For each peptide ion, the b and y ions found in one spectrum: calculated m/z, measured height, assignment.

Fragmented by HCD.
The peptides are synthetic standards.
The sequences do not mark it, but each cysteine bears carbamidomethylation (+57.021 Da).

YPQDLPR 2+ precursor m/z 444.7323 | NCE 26
<peaks>
175.12   10 y1
261.12   60 b2
272.17   50 y2
314.67   20 y5²⁺
363.20   999 y6²⁺
385.26   70 y3
389.18   10 b3
500.28   120 y4
504.21   10 b4
628.34   270 y5
725.39   150 y6
</peaks>

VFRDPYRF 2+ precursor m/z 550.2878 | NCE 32
<peaks>
166.09   210 y1
247.14   30 b2
322.19   40 y2
403.25   60 b3
427.22   30 y6²⁺
467.75   110 b7²⁺
518.27   999 b4
582.30   869 y4
697.33   110 y5
778.39   90 b6
</peaks>

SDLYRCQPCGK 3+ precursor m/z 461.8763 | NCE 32
<peaks>
147.11   160 y1
203.07   999 b2
204.13   719 y2
231.11   90 y4²⁺
316.15   120 b3
364.16   270 y3
375.16   90 y6²⁺
453.21   190 y7²⁺
461.22   749 y4
462.21   110 b7²⁺
479.21   290 b4
534.74   709 y8²⁺
589.28   20 y5
591.28   999 y9²⁺
635.31   370 b5
648.79   290 y10²⁺
749.31   170 y6
795.35   70 b6
905.41   40 y7
923.40   30 b7
1068.47   70 y8
</peaks>

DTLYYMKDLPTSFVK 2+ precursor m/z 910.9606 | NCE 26
<peaks>
147.11   380 y1
217.08   210 b2
246.18   310 y2
330.17   769 b3
393.25   190 y3
480.28   140 y4
493.23   669 b4
517.80   50 y9²⁺
581.33   40 y5
656.29   440 b5
664.85   579 y11²⁺
678.38   999 y6
746.38   819 y12²⁺
787.33   260 b6
788.37   50 b13²⁺
791.47   569 y7
802.92   460 y13²⁺
853.45   789 y14²⁺
906.49   849 y8
1030.45   509 b8
1034.59   869 y9
1143.54   569 b9
1165.63   909 y10
1328.69   819 y11
1428.67   50 b12
1491.76   230 y12
1575.74   130 b13
1674.81   50 b14
</peaks>

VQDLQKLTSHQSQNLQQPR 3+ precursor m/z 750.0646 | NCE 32
<peaks>
175.12   60 y1
228.13   509 b2
272.17   380 y2
343.16   589 b3
400.23   200 y3
456.25   130 b4
528.29   270 y4
549.79   40 y9²⁺
575.81   80 b10²⁺
618.32   240 y10²⁺
639.84   200 b11²⁺
641.37   190 y5
661.83   120 y11²⁺
683.36   50 b12²⁺
712.36   230 y12²⁺
747.39   60 b13²⁺
755.42   350 y6
768.90   260 y13²⁺
804.41   100 b14²⁺
825.48   90 b7
832.95   460 y14²⁺
860.95   40 b15²⁺
883.47   280 y7
896.97   280 y15²⁺
924.98   30 b16²⁺
926.53   60 b8
953.52   320 y16²⁺
970.51   889 y8
989.01   30 b17²⁺
1011.03   999 y17²⁺
1013.56   50 b9
1075.06   80 y18²⁺
1098.57   410 y9
1150.62   100 b10
1235.62   100 y10
1278.68   20 b11
1322.66   130 y11
1365.71   10 b12
1423.70   150 y12
1493.77   20 b13
1536.79   60 y13
1664.88   10 y14
</peaks>

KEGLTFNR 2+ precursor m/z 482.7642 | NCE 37
<peaks>
175.12   180 y1
258.14   60 b2
289.16   40 y2
315.17   10 b3
436.23   90 y3
537.28   250 y4
650.36   90 y5
707.38   999 y6
836.43   819 y7
</peaks>

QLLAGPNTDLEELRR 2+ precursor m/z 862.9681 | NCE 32
<peaks>
175.12   819 y1
242.15   919 b2
331.22   50 y2
355.23   599 b3
426.27   100 b4
444.30   290 y3
483.29   70 b5
573.35   230 y4
621.83   340 y10²⁺
650.34   549 y11²⁺
685.85   470 y12²⁺
742.40   689 y13²⁺
775.91   70 b14²⁺
798.94   190 y14²⁺
815.47   999 y6
910.46   180 b9
930.50   90 y7
1031.55   50 y8
1145.59   40 y9
1242.64   180 y10
1281.63   80 b12
1299.67   320 y11
1370.70   220 y12
1483.79   120 y13
1550.82   150 b14
</peaks>